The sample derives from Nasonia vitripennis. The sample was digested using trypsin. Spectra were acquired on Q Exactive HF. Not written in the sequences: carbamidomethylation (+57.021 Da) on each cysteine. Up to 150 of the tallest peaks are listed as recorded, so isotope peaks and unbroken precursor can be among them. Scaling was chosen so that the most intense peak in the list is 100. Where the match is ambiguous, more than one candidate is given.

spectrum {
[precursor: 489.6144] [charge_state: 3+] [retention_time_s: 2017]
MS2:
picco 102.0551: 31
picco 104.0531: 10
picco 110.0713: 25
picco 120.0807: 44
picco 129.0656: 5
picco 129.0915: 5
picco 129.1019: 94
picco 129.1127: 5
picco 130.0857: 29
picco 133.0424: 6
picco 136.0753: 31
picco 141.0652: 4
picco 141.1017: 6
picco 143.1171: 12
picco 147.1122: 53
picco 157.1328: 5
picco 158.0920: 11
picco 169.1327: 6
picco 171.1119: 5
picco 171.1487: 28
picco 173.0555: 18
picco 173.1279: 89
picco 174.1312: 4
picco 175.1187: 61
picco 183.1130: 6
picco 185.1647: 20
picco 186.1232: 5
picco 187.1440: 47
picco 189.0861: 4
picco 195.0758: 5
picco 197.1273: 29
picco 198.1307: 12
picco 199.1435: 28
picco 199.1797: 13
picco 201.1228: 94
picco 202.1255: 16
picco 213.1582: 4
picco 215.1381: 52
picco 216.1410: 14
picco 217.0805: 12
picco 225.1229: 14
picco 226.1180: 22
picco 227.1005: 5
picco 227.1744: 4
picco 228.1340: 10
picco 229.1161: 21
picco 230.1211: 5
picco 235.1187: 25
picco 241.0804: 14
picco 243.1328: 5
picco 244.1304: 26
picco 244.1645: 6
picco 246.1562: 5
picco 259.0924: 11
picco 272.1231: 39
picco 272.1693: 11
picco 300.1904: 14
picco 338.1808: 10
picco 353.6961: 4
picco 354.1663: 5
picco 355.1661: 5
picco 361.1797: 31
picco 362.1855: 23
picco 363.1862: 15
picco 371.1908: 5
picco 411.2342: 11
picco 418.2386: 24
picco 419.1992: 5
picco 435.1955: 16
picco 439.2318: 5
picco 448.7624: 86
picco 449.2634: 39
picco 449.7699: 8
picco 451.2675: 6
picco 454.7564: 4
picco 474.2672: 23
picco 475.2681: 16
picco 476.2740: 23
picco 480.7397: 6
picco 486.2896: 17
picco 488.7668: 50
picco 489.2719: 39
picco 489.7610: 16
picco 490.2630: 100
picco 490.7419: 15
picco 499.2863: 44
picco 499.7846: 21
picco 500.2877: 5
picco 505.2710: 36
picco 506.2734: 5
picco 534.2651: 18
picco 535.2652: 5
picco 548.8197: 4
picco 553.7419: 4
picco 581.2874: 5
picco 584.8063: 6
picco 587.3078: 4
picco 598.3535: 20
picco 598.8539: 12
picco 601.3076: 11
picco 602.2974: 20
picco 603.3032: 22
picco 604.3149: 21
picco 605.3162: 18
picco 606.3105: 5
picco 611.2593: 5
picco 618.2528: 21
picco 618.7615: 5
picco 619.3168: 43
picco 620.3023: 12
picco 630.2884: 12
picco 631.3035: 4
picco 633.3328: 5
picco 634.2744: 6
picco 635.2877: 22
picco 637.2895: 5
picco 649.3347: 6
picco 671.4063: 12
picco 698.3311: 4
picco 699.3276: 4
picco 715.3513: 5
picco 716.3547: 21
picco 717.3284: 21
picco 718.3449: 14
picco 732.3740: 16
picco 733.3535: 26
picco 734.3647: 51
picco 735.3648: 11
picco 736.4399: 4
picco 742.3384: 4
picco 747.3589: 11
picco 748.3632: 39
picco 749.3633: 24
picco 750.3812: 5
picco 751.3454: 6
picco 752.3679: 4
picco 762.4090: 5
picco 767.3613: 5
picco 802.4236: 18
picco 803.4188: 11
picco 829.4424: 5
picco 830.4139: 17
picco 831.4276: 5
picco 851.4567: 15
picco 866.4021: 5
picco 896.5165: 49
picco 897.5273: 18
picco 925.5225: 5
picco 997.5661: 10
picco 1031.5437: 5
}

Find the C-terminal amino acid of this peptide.
The residue is lysine (K).

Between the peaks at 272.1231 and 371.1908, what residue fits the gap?
For a gap of 99.0677, the match is valine (V), with residue mass 99.0684.

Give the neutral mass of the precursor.
1465.821 Da, i.e. (m/z − 1.00728) × 3.

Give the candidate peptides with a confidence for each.
* DGVVVTPQGKPLEK (prob. 99%)

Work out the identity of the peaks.
102.0551	immonium E
129.1019	y1-H2O
130.0857	y1-NH3
147.1122	y1
173.0555	b2
244.1304	a3
272.1231	b3
371.1908	b4
448.7624	y8^2
449.2634	y8^2 13C
451.2675	y13^3
486.2896	y4
499.2863	y9^2
499.7846	y9^2 13C
500.2877	y9^2 13C2
548.8197	y10^2
598.3535	y11^2
598.8539	y11^2 13C
671.4063	y6
896.5165	y8
897.5273	y8 13C
997.5661	y9
Probable second peptide in the scan: SIPHEAVLNSGSVR (3+), giving y1 175.1187, b2 201.1228, y4 418.2386, y5 505.2710, y6 619.3168, y10 1031.5437